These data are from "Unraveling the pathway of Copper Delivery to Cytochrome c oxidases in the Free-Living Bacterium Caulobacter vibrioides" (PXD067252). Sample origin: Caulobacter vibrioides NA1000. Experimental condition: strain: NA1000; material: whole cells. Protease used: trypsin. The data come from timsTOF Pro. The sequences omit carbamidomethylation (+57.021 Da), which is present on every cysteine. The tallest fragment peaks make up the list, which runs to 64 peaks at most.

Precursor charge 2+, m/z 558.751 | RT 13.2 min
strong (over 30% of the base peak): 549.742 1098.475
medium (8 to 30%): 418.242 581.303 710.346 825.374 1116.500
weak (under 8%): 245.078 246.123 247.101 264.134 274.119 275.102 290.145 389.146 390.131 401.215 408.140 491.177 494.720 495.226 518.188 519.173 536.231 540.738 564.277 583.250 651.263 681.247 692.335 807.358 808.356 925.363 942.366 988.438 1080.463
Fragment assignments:
y2 +DR 290.145
y3 +K 418.242
y4 +Y 581.303
y5 +E 710.346
y6 +D 825.374
y7 +Y 988.438
y7^2 494.720
y3-NH3 401.215
y4-NH3 564.277
y5-H2O 692.335
y6-H2O 807.358
y6-NH3 808.356
b2-H2O 274.119
b2-NH3 275.102
b3-H2O 389.146
b3-NH3 390.131
b4-H2O 518.188
b4-NH3 519.173
b5-H2O 681.247
b7-NH3 925.363
a2 264.134
precursor-H2O^2 549.742
precursor 1116.500
int(DE) 245.078
int(YDE) 408.140
int(DEYK) 536.231
Leading candidate: QYDEYKDR
ID confidence: 99%
Runners-up: none
Modifications: none | Molecular formula: C48H69N13O18 | Intensity explained: 59% | Bond coverage: 6 of 7 | Observed mass: 1115.487 Da | Stretches of unproven order: D7-R8